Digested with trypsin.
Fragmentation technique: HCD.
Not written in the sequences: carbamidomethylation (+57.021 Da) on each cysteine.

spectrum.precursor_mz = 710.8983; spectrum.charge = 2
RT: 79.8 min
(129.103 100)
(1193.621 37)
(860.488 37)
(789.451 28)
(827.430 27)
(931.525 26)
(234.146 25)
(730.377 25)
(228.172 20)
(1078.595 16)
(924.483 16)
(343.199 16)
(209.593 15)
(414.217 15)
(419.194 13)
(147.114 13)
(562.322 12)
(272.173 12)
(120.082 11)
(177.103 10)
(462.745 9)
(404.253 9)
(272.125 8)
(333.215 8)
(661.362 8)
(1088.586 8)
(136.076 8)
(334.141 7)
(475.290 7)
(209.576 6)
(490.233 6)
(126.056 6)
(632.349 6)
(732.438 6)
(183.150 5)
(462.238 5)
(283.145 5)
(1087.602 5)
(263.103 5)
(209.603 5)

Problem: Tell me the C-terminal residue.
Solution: The residue is lysine (K).

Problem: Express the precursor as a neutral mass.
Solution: Take the m/z, subtract 1.00728, multiply what remains by 2, and you get 1419.782 Da.

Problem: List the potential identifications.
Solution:
1. VKDFAAGGISAAVSK 0.99

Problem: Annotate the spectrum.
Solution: immonium F 120.082, y1-H2O 129.103, y1 147.114, b2 228.172, y2 234.146, internal DF 263.103, y3 333.215, internal DFA 334.141, b3 343.199, y4 404.253, internal KDFA 462.238, y5 475.290, y6 562.322, b6 632.349, y14 2+ 661.362, y9 789.451, y10 860.488, y11 931.525, y12 1078.595, b12 1088.586, y13 1193.621

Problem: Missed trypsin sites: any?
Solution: The number of missed sites is 1: after K2.

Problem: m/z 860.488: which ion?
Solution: The identity of the m/z 860.488 peak is y10: the last 10 residues (AGGISAAVSK), charge 1+.